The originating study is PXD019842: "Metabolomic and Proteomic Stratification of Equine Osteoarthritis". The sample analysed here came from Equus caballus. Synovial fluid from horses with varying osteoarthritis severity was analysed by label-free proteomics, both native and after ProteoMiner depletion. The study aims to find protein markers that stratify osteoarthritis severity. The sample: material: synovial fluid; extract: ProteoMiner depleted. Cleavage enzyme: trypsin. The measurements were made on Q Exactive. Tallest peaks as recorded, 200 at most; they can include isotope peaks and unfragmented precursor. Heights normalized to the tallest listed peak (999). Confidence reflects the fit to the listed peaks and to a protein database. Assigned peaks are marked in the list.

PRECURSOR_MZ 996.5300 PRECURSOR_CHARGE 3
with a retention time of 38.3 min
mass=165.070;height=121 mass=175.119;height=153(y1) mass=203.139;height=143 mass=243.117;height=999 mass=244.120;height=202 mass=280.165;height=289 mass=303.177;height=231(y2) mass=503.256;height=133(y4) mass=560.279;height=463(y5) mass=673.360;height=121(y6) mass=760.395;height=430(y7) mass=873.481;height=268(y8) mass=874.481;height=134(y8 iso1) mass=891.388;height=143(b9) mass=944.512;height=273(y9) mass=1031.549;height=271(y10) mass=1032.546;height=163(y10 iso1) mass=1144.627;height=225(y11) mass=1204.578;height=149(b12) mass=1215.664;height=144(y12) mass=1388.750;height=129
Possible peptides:
1) SSM[Oxidation]SPTANVLLSPLSVATALSALSLGAEQR (prob. 0.90)
Calculated mass: 2986.5645 Da
Error: +1.2 ppm
Intensity explained: 64%
Observed mass: 2986.568 Da